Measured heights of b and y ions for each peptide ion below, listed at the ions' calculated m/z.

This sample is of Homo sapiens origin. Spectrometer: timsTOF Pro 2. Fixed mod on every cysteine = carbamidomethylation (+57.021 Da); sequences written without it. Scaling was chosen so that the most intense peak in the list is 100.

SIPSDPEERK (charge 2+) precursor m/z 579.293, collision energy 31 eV
773.379:100.0 y(6)
303.214:75.2 y(2)
658.352:75.2 y(5)
860.411:65.4 y(7)
957.464:39.8 y(8)

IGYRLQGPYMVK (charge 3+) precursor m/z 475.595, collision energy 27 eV
656.348:100.0 y(11)^2
443.251:35.9 b(8)^2
627.837:35.9 y(10)^2
788.441:35.9 b(7)
490.277:35.1 b(4)
468.255:33.1 y(8)^2
411.713:31.0 y(7)^2
540.285:29.2 y(4)
694.359:27.9 y(6)
935.502:26.1 y(8)
246.181:25.1 y(2)
377.222:25.1 y(3)
637.338:20.7 y(5)
603.361:19.9 b(5)
1048.557:19.9 b(9)
731.420:16.3 b(6)

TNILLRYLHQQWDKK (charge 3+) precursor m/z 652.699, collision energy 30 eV
870.999:100.0 y(13)^2
690.891:73.2 b(11)^2
562.832:69.5 b(9)^2
987.599:67.3 b(8)
485.249:54.1 y(7)^2
704.373:53.6 y(5)
841.444:51.8 b(13)^2
814.457:50.4 y(12)^2
928.021:50.0 y(14)^2
275.208:48.6 y(2)
783.931:47.3 b(12)^2
576.314:46.4 y(4)
757.915:42.3 y(11)^2
701.373:39.6 y(10)^2
969.490:37.7 y(7)
494.303:37.3 b(8)^2
626.862:36.4 b(10)^2
329.182:32.7 b(3)
874.515:26.8 b(7)
1124.657:24.5 b(9)
905.492:24.1 b(14)^2
711.451:21.4 b(6)
832.431:10.5 y(6)

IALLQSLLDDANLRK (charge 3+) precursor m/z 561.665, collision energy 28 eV
636.849:100.0 y(11)^2
749.933:73.6 y(13)^2
693.391:62.5 y(12)^2
739.471:52.4 b(7)
944.516:52.1 y(8)
358.706:49.2 y(6)^2
785.452:49.2 y(14)^2
831.432:48.9 y(7)
416.298:41.4 y(3)
572.820:40.1 y(10)^2
298.213:37.8 b(3)
472.762:35.8 y(8)^2
530.341:34.5 y(4)
411.297:30.9 b(4)
601.378:30.6 y(5)
539.355:29.6 b(5)
529.304:21.2 y(9)^2
626.387:20.2 b(6)
1057.600:19.9 y(9)
1144.632:16.0 y(10)
716.405:14.7 y(6)
1272.691:2.9 y(11)
1385.775:2.9 y(12)

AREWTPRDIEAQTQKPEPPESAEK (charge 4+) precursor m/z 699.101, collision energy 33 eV
379.190:100.0 y(7)^2
727.363:57.6 b(12)^2
757.373:49.6 y(7)
492.238:46.7 y(9)^2
556.285:41.7 y(10)^2
663.333:41.7 b(11)^2
841.916:38.8 b(14)^2
276.155:35.9 y(2)
983.468:32.6 y(9)
627.815:32.3 b(10)^2
905.963:32.3 b(15)^2
670.838:31.9 y(12)^2
897.469:30.1 b(7)
886.415:27.2 y(8)
543.267:25.0 b(4)
777.887:21.7 b(13)^2
660.320:18.8 y(6)
434.225:14.5 y(4)
1111.563:14.1 y(10)
644.315:3.3 b(5)

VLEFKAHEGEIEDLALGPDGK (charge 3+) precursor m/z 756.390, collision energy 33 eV
963.484:100.0 y(18)^2
841.425:87.5 b(15)^2
627.330:86.3 b(11)^2
586.320:76.2 y(6)
691.851:69.6 b(12)^2
570.788:67.3 b(10)^2
805.907:66.7 b(14)^2
897.967:61.3 b(16)^2
1014.510:61.3 y(10)
657.357:60.7 y(7)
1028.005:57.7 y(19)^2
342.202:57.1 b(3)
749.365:57.1 b(13)^2
1084.547:56.0 y(20)^2
790.384:51.8 y(15)^2
825.462:48.2 b(7)
926.478:45.8 b(17)^2
617.366:41.1 b(5)
473.235:37.5 y(5)
1032.518:36.9 b(19)^2
1127.594:36.9 y(11)
1442.701:35.1 y(14)
885.468:28.0 y(9)
688.403:25.0 b(6)